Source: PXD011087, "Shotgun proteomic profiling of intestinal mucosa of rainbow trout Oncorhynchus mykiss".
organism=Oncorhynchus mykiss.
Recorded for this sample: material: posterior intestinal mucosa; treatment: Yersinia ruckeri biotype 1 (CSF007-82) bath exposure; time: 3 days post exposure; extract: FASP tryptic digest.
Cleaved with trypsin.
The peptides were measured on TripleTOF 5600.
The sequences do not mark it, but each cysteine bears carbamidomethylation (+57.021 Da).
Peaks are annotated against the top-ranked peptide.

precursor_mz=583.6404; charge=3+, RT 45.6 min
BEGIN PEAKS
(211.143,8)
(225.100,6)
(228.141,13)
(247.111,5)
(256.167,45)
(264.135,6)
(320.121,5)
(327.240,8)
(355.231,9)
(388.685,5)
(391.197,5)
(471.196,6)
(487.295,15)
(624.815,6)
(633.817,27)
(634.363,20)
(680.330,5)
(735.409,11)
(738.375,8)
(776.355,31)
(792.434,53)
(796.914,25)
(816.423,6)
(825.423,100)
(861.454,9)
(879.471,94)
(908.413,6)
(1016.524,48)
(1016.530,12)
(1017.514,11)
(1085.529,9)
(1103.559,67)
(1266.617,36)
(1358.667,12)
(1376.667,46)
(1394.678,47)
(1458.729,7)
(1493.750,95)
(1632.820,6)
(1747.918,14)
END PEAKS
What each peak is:
* 487.30 = y4
* 634.36 = y5
* 735.41 = y6
* 792.43 = y7
* 879.47 = y8
* 1016.53 = y9
* 1103.56 = y10
* 1266.62 = y11
* 633.82 = y11++
* 1394.68 = y12
* 1493.75 = y13
* 796.91 = y14++
* 825.42 = y15++
* 256.17 = b3
* 355.23 = b4
* 861.45 = y8-H2O
* 1085.53 = y10-H2O
* 624.82 = y11-H2O++
* 1376.67 = y12-H2O
* 738.38 = y13-H2O++
* 1632.82 = y15-NH3
* 816.42 = y15-H2O++
* 327.24 = a4
* 225.10 = int. SH
* 391.20 = int. VQY
Sequence: VGVVQYSHSGTFQAIR [99%]
Theoretical neutral mass: 1747.9006 Da
Mass error: -0.7 ppm
Share of listed intensity explained: 81%
Bonds covered: 12 of 15